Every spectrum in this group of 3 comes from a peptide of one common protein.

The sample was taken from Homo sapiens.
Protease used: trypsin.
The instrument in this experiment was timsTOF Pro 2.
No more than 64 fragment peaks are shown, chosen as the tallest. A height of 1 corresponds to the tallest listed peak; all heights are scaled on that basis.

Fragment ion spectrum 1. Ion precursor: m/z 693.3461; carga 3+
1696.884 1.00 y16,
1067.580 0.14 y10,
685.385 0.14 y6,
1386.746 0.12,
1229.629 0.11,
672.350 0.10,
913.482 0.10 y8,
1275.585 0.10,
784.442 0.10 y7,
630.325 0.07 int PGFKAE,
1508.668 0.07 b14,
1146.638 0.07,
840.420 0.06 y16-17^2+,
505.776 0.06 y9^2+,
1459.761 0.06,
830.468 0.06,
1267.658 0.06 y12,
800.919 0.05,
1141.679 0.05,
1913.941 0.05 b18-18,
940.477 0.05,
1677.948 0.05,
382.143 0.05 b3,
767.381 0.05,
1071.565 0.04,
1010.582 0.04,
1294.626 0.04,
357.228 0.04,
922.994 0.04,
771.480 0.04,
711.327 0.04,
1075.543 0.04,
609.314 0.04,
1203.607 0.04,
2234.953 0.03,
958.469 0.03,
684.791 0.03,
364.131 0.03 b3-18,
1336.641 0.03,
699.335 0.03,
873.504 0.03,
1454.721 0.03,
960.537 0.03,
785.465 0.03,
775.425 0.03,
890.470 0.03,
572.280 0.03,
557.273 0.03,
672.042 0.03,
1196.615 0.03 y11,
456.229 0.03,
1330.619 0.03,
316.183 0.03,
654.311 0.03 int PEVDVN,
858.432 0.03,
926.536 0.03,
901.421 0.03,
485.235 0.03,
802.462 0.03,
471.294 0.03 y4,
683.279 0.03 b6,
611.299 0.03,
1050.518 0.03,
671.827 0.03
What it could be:
  FSM(ox)PGFKAEGPEVDVNLPK, very high

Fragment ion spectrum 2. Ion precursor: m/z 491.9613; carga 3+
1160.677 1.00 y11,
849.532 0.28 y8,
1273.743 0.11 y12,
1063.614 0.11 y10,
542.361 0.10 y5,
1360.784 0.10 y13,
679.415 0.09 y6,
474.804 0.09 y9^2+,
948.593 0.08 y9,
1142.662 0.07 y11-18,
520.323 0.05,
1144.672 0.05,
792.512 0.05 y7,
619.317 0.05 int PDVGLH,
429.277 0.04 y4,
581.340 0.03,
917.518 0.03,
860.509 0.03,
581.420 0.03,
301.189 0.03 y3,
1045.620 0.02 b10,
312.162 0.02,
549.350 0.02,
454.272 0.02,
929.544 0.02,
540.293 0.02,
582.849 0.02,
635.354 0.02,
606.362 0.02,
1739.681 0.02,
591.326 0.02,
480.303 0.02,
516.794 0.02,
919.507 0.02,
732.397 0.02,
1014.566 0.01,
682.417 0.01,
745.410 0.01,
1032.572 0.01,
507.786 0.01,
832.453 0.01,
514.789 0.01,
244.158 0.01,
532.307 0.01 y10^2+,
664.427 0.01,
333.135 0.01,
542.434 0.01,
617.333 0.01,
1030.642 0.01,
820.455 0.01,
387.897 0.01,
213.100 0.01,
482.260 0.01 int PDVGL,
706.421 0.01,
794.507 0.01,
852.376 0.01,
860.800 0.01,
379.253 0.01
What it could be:
  ISIPDVGLHLKGPK, very high

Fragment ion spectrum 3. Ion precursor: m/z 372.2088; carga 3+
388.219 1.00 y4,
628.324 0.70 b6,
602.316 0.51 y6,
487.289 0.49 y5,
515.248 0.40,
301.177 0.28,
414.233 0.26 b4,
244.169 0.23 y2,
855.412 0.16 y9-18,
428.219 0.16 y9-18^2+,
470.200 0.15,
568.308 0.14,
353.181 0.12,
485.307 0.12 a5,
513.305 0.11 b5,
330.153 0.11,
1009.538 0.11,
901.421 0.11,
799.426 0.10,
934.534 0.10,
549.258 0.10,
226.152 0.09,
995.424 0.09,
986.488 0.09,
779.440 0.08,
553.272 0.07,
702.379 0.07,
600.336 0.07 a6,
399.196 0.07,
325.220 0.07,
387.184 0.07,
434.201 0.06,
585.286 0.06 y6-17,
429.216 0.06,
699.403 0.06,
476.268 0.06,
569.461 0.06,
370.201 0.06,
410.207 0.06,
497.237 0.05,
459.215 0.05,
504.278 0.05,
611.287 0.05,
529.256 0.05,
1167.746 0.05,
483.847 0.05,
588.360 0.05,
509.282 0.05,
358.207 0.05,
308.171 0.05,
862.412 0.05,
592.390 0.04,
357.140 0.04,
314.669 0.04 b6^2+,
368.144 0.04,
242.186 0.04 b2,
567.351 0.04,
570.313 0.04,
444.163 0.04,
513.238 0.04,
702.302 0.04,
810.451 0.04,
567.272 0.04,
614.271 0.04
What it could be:
  LKGDVDVSGPK, very high

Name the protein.
Neuroblast differentiation-associated protein AHNAK (AHNAK, Q09666).